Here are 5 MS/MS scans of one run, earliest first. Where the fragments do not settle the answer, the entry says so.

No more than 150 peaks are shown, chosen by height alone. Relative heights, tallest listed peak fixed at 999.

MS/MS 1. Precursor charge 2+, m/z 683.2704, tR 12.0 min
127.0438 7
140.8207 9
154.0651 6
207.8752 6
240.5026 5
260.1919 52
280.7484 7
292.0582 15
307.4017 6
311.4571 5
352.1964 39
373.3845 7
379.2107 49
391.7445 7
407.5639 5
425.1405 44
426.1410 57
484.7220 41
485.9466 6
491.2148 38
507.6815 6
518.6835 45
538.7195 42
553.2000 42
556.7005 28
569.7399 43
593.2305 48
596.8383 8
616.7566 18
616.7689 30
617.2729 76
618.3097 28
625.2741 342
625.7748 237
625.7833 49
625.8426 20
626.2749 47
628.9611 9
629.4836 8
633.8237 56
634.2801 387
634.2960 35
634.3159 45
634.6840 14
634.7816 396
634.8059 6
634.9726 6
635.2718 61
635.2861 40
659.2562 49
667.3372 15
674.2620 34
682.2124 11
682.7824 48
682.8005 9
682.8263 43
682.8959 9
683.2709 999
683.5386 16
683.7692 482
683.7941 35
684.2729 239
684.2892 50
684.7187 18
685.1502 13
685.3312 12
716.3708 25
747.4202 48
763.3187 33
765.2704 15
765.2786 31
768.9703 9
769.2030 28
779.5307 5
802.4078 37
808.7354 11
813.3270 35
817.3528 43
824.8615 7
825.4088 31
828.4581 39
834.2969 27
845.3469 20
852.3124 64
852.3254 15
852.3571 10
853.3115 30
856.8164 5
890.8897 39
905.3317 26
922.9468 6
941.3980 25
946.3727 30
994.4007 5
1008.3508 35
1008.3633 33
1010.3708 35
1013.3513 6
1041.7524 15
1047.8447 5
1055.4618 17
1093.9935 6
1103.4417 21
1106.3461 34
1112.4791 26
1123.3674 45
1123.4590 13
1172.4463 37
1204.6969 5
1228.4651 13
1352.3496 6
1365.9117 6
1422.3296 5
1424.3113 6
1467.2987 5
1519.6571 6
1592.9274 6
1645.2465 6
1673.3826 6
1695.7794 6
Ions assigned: {"260.1919": "y2", "813.3270": "y7", "941.3980": "y8", "1228.4651": "y11", "425.1405": "b4", "553.2000": "b5", "765.2786": "b7", "852.3124": "b8", "1106.3461": "b10", "618.3097": "y6-98", "834.2969": "b8-18", "1008.3633": "b10-98", "634.2801": "parent-98(2+)", "674.2620": "parent-18(2+)", "683.2709": "parent(2+)", "683.7692": "parent(2+) iso1", "684.2729": "parent(2+) iso2", "853.3115": "b8 iso1"}
Rank 1: HGDDQPDSSS[Phospho]LK [80%]; or HGDDQPDSS[Phospho]SLK [10%]; or HGDDQPDS[Phospho]SSLK [5%]
Same sequence; the site is what is uncertain.

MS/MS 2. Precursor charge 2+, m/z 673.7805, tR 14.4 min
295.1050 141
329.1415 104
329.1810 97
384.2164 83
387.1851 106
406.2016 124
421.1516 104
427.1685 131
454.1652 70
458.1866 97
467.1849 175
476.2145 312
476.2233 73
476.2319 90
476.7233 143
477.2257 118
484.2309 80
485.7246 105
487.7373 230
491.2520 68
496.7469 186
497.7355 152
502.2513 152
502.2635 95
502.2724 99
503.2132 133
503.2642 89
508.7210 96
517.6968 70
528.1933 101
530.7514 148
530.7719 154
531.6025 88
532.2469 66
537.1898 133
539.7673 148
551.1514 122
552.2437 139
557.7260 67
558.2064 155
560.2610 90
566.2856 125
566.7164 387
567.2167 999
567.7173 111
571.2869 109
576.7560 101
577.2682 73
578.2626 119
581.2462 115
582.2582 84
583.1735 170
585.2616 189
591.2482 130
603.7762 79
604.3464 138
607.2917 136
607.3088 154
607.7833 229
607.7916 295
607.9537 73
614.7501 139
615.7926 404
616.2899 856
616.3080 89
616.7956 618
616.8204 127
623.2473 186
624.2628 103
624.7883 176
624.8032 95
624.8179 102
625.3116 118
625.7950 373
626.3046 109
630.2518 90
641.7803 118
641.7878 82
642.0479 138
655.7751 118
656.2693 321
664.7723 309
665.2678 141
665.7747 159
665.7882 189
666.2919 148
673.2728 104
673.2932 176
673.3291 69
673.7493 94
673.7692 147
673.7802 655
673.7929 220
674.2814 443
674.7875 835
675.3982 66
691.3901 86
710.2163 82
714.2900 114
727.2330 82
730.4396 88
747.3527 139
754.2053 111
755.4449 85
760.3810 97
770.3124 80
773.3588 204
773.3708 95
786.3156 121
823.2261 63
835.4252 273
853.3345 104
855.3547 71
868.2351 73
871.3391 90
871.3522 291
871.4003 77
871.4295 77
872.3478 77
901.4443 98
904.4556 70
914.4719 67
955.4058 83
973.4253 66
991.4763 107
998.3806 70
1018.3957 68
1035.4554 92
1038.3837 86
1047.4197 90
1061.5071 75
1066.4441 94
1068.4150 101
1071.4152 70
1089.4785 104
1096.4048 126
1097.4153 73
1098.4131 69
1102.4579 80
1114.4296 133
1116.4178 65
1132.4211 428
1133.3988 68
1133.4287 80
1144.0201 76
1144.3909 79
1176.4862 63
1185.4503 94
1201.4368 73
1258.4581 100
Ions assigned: {"502.2513": "y4", "871.3391": "y7", "1018.3957": "y8", "1132.4211": "y9", "566.7164": "y9(2+)", "623.2473": "y10(2+)", "329.1810": "b3", "476.2145": "b4", "577.2682": "b5", "1071.4152": "b9", "387.1851": "y3-18", "484.2309": "y4-18", "773.3708": "y7-98", "853.3345": "y7-18", "427.1685": "y7-18(2+)", "1068.4150": "y9-64", "1114.4296": "y9-18", "558.2064": "y9-17(2+)", "614.7501": "y10-17(2+)", "973.4253": "b9-98", "1102.4579": "b10-98", "624.7883": "parent-98(2+)", "641.7803": "parent-64(2+)", "664.7723": "parent-18(2+)", "673.7802": "parent(2+)", "665.2678": "parent-18(2+) iso1", "665.7747": "parent-18(2+) iso2", "674.2814": "parent(2+) iso1", "1133.4287": "y9 iso1"}
Rank 1: TLNM[Oxidation]TTS[Phospho]PEEK [75%]; or TLNM[Oxidation]T[Phospho]TSPEEK [15%]; or TLNM[Oxidation]TT[Phospho]SPEEK [10%]
Same sequence; the site is what is uncertain.

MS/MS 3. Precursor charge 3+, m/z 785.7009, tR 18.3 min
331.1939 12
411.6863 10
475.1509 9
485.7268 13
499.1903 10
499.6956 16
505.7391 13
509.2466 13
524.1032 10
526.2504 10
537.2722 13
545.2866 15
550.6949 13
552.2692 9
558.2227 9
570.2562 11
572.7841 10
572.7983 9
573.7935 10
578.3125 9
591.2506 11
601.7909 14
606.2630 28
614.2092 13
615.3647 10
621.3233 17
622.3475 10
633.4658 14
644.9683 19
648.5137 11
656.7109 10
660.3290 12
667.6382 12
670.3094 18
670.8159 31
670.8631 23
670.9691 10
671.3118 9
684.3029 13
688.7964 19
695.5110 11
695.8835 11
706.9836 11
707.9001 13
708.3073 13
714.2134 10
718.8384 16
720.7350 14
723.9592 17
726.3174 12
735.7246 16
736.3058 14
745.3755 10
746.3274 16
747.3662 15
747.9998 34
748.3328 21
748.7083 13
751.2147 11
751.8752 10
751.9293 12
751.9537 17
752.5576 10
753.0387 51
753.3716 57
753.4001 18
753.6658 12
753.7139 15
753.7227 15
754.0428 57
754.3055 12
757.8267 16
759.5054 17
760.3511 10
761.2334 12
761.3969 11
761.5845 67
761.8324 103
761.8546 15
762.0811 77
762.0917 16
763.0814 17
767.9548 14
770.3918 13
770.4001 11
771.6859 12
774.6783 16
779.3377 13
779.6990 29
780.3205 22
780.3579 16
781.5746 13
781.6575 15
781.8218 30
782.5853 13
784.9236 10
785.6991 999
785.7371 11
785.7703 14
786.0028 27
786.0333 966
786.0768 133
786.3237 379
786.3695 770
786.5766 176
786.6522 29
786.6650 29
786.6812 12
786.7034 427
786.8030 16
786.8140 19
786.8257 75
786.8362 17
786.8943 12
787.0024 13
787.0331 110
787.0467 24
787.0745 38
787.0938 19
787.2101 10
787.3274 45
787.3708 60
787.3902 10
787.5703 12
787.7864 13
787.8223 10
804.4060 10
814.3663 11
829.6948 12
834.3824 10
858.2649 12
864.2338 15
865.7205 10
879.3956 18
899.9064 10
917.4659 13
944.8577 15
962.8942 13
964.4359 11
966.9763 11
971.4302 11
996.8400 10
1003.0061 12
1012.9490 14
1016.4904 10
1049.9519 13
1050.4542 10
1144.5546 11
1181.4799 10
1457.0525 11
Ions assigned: {"331.1939": "y3", "1144.5546": "y10", "572.7841": "y10(2+)", "834.3824": "b7", "606.2630": "b10(2+)", "670.3094": "b11(2+)", "718.8384": "b12(2+)", "1012.9490": "b17(2+)", "804.4060": "y15-98(2+)", "499.1903": "b8-18(2+)", "499.6956": "b8-17(2+)", "621.3233": "b11-98(2+)", "760.3511": "b13-18(2+)", "753.0387": "parent-98(3+)", "779.6990": "parent-18(3+)", "785.6991": "parent(3+)", "753.3716": "parent-98(3+) iso1"}
Rank 1: TRS[Phospho]PKSPT[Phospho]PVKPTEPC[Carbamidomethyl]TPSK [40%]; or TRS[Phospho]PKS[Phospho]PTPVKPTEPC[Carbamidomethyl]TPSK [20%]; or T[Phospho]RSPKSPT[Phospho]PVKPTEPC[Carbamidomethyl]TPSK [10%]; or T[Phospho]RSPKS[Phospho]PTPVKPTEPC[Carbamidomethyl]TPSK [5%]
Same sequence; the site is what is uncertain.

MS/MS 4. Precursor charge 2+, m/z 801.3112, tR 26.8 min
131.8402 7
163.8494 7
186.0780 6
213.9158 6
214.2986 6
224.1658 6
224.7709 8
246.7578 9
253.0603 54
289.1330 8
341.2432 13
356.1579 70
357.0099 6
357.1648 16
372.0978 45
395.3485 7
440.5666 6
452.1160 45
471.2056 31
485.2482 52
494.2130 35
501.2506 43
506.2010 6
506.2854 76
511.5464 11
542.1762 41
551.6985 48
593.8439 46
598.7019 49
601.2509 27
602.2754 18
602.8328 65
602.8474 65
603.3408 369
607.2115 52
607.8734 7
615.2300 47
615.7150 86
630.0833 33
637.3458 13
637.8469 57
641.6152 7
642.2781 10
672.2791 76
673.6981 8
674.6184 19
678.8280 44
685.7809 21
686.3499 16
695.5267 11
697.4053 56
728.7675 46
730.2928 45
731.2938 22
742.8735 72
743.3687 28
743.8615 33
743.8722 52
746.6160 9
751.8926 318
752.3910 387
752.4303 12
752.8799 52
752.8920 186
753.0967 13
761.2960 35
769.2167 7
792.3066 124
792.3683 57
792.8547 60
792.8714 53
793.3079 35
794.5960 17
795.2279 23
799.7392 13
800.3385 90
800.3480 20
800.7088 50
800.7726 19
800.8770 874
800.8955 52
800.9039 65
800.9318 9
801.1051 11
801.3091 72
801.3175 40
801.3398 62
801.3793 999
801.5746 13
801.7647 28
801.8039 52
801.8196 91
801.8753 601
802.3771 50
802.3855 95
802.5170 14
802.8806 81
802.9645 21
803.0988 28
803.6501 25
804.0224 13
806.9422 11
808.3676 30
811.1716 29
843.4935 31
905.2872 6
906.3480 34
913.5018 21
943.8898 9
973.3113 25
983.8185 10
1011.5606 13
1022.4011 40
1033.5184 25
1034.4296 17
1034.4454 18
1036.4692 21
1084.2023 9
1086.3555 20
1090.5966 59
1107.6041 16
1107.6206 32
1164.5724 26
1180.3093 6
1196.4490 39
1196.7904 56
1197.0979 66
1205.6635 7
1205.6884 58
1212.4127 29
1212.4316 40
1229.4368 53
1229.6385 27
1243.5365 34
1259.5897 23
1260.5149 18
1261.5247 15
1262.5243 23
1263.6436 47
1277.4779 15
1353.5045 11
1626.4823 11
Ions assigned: {"601.2509": "y4", "730.2928": "y5", "973.3113": "y6", "1229.4368": "y8", "615.2300": "y8(2+)", "501.2506": "b4", "289.1330": "y2-18", "1212.4127": "y8-17", "728.7675": "y10-17(2+)", "356.1579": "b3-17", "1277.4779": "b9-18", "792.3066": "parent-18(2+)", "801.3175": "parent(2+)", "357.1648": "b3-17 iso1", "731.2938": "y5 iso1"}
Rank 1: QMIQQY[Phospho]EMYC[Carbamidomethyl]K [90%]

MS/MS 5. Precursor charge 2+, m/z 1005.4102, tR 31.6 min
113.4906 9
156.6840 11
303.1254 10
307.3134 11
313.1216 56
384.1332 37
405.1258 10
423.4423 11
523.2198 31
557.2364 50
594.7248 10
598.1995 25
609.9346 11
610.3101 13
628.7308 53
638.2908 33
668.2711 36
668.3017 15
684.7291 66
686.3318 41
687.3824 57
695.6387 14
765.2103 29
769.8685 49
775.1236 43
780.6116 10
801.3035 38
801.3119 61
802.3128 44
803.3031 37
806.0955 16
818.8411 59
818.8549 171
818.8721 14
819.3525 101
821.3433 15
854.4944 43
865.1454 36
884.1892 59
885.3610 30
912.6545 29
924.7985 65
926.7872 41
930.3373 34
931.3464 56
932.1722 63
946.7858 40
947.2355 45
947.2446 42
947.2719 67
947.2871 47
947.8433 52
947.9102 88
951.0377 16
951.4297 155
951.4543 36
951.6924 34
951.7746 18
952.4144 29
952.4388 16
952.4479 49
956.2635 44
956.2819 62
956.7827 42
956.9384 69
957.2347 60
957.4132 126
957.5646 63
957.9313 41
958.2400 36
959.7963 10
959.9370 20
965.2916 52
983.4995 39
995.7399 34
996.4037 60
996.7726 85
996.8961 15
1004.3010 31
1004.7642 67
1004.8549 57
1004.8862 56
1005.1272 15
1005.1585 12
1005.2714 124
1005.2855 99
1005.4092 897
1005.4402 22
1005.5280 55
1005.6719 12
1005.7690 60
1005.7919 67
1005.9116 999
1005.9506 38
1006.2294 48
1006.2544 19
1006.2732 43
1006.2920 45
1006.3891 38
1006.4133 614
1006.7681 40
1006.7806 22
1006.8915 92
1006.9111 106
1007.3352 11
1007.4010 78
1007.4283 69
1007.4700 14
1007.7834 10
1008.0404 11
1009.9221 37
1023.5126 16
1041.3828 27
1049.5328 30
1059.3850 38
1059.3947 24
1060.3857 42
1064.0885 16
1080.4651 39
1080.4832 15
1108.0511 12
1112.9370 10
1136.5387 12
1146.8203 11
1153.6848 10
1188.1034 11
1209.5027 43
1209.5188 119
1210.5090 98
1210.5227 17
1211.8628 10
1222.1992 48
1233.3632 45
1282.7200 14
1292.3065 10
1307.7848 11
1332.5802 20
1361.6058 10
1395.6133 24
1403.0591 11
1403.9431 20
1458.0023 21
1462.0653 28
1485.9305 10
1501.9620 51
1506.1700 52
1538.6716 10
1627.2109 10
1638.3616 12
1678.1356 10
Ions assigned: {"687.3824": "y6", "951.4297": "y8", "1080.4651": "y9", "1209.5188": "y10", "1395.6133": "y11", "818.8549": "y14(2+)", "947.9102": "y16(2+)", "801.3035": "b7", "930.3373": "b8", "1059.3947": "b9", "769.8685": "y14-98(2+)", "1041.3828": "b9-18", "996.4037": "parent-18(2+)", "1005.4092": "parent(2+)", "557.2364": "int. PSGWE", "819.3525": "y14(2+) iso1", "1210.5227": "y10 iso1"}
Rank 1: DEEPSGWEEPS[Phospho]PQSISR [85%]

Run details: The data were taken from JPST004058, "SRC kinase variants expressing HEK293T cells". Species: Homo sapiens. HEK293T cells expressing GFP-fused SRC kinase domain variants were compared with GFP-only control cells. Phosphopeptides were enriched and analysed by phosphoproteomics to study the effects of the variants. Experimental condition: strain: HEK293T; material: cell lysate; extract: TiO2 phosphopeptide enrichment. Digestion was done with trypsin.